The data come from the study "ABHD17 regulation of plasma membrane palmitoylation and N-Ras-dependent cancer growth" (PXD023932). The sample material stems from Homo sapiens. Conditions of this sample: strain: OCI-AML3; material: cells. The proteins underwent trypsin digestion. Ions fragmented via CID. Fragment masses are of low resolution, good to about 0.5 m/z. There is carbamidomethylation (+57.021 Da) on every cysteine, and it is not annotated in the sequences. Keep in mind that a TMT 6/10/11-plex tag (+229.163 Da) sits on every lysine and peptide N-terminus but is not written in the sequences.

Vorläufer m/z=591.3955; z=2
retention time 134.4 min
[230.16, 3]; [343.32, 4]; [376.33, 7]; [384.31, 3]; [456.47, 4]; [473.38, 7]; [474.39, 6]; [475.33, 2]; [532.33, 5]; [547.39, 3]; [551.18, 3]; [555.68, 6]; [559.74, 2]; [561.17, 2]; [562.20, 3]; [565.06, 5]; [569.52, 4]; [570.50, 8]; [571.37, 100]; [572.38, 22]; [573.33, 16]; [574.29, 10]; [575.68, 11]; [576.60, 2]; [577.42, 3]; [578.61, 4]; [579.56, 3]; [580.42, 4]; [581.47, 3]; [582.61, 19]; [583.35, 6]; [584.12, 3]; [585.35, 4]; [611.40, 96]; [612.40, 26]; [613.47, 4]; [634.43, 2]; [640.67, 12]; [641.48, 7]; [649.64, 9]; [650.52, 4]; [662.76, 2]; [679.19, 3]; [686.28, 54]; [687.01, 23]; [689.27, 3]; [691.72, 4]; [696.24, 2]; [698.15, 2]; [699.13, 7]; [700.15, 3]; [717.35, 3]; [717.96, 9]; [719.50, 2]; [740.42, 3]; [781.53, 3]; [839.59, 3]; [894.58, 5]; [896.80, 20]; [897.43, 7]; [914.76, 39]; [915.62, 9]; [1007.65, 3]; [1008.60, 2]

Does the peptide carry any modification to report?
No, nothing to report.

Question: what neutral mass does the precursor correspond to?
1180.776 Da; that is (m/z − 1.00728) times 2.

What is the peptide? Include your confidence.
LIDPLLLR [probable]

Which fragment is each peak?
611.40 -> y5, 839.59 -> y7, 343.32 -> b1, 456.47 -> b2, 571.37 -> b3, 781.53 -> b5, 894.58 -> b6, 1007.65 -> b7, 384.31 -> y3-NH3, 582.61 -> precursor-H2O++, 572.38 -> b3 13C, 612.40 -> y5 13C, 1008.60 -> b7 13C

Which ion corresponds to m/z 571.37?
m/z 571.37, ion b3, the first 3 residues (LID), charge 1+.

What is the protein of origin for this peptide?
Solute carrier family 15 member 3 (SLC15A3, Q8IY34), residues 393 to 400.

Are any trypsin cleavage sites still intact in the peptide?
Missed sites: 0.